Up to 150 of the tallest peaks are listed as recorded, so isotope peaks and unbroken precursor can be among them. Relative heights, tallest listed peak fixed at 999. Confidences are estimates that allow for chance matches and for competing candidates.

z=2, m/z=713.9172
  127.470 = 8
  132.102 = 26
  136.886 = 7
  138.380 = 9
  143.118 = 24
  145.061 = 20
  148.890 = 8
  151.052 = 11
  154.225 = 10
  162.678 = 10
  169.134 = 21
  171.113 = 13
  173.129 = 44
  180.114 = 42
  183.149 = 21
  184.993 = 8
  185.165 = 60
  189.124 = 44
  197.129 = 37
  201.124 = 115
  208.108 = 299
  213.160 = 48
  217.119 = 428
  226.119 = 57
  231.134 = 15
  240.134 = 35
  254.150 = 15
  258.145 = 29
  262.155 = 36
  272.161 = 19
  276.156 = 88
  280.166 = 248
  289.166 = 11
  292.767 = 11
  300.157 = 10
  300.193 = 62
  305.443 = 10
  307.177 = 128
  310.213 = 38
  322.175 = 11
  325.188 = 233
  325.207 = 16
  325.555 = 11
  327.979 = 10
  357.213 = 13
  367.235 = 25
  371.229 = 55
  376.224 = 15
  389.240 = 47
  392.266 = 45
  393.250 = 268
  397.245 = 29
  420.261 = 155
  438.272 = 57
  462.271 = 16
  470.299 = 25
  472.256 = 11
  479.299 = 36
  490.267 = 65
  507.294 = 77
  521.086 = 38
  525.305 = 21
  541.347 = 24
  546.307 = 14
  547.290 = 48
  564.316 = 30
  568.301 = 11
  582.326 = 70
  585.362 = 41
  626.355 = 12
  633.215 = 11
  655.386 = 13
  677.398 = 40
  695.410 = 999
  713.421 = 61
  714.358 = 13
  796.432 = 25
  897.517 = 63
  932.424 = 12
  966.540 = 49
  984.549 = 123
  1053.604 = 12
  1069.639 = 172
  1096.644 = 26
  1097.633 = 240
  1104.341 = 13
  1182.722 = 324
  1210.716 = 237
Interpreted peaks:
y(2) +PT: 217.119
b(2) +GI: 171.113
b(3) +T: 272.161
b(5) +IR: 541.347
b(6) +N: 655.386
b(8) +IE: 897.517
b(9) +S: 984.549
b(10) +L: 1097.633
b(11) +L: 1210.716
b(3)-H2O: 254.150
b(4)-H2O: 367.235
b(7)-NH3 2+: 376.224
b(9)-H2O: 966.540
a(2): 143.118
a(10): 1069.639
a(11): 1182.722
What it could be:
1) GITIRNIESLLPT (99%)
Mods: none; Monoisotopic mass: 1425.8191 Da; Precursor mass error: +0.5 ppm; Cleavages seen: 8 of 12; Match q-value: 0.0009; Precursor neutral mass: 1425.820 Da

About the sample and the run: Organism: Caenorhabditis elegans. Conditions of this sample: strain: syp-4::ha(ie29); gfp::cosa-1(meIs8); genotype: HA-tagged SYP-4, GFP-tagged COSA-1; material: meiotic nuclei from germline; time: young adult (48 hours after L1); medium: peptone-enriched nematode growth medium with E. coli OP50; treatment: bait: anti-HA antibody (SYP-4::HA); extract: anti-HA immunoprecipitation, in-gel digestion. Digestion was done with chymotrypsin.